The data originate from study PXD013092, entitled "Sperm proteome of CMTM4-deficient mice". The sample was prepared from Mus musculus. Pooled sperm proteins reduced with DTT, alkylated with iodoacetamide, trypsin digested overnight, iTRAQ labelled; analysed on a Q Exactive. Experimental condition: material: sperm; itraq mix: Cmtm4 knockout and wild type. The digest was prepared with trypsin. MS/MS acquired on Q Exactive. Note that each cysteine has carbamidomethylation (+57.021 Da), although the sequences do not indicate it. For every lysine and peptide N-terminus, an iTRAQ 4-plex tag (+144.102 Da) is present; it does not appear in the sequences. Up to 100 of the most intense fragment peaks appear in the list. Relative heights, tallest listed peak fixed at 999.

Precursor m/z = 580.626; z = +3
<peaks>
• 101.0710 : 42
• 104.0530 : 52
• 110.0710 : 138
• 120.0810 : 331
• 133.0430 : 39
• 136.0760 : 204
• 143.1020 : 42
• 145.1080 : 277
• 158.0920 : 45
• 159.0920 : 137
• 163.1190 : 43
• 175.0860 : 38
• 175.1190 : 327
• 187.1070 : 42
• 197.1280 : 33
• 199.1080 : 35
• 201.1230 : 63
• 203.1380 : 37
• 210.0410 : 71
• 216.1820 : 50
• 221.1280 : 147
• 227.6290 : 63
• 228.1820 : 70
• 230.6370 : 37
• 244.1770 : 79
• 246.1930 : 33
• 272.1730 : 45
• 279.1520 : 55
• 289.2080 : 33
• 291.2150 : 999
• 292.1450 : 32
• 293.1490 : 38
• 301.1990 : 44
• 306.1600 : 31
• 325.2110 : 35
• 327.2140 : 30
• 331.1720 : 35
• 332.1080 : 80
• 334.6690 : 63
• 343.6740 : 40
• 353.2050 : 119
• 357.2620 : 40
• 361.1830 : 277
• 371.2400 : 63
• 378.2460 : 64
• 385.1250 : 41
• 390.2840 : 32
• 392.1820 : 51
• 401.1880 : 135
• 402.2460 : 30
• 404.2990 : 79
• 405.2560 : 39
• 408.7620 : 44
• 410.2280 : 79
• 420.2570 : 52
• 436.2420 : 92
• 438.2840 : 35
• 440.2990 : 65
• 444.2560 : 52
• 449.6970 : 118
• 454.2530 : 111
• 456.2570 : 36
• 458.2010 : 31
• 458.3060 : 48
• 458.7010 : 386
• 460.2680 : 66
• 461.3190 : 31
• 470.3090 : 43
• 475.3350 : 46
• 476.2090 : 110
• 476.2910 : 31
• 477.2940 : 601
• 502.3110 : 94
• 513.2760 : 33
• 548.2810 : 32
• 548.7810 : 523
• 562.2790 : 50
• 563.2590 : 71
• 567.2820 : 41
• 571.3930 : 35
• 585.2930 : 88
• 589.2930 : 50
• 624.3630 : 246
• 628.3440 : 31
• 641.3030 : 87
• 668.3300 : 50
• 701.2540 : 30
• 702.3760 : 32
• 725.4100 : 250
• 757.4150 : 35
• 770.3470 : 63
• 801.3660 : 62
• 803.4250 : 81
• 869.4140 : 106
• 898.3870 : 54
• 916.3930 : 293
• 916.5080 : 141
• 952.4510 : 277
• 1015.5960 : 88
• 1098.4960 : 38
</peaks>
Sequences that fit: {"AHTMTDDVTFWK": "very strong"}
Modifications: only the fixed ones; Calculated mass: 1738.8592 Da; Matched intensity: 51%; Backbone bonds with an ion: 10 of 11; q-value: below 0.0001; Residues the ladder does not order: A1-H2
Assigned peaks: imm(M) = 104.0530, imm(H) = 110.0710, imm(F) = 120.0810, tag ion = 145.1080, imm(W) = 159.0920, internal VT = 201.1230, b3++ = 227.6290, y2-NH3++ = 230.6370, y1 = 291.2150, b4++ = 293.1490, a2 = 325.2110, internal TDD = 332.1080, b5-H2O++ = 334.6690, b5++ = 343.6740, b2 = 353.2050, b6-H2O++ = 392.1820, b6++ = 401.1880, b3-H2O = 436.2420, b7-H2O++ = 449.6970, b3 = 454.2530, b7++ = 458.7010, y2-NH3 = 460.2680, y2 = 477.2940, b4-H2O = 567.2820, b4 = 585.2930, y3 = 624.3630, b5-H2O = 668.3300, y4 = 725.4100, b6 = 801.3660, b7-H2O = 898.3870, b7 = 916.3930, b9-H2O = 1098.4960